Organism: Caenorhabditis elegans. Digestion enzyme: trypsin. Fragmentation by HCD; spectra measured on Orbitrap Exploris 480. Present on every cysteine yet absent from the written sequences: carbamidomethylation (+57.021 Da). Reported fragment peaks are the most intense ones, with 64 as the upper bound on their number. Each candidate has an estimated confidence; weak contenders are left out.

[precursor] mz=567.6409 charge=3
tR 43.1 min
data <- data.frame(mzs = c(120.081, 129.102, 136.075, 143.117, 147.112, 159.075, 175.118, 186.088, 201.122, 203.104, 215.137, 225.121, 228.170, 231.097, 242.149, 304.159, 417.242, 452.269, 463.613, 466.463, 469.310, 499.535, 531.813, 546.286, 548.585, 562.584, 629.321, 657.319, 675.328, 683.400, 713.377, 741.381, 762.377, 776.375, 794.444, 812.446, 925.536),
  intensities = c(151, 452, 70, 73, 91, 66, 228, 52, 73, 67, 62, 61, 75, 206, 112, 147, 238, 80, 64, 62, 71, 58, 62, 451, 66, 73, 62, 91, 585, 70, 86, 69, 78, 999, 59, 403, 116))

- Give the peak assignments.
  175.118  y1
203.104  TE-CO internal
215.137  IT internal
228.170  b2
231.097  TE internal
242.149  LQ internal
304.159  y2
417.242  y3
469.310  b4
546.286  y4
657.319  y5-H2O
675.328  y5
683.400  b6
776.375  y6
794.444  b7-H2O
812.446  b7
925.536  b8

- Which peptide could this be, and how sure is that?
  VKLQVDEITEEIER
Estimated probability: 98%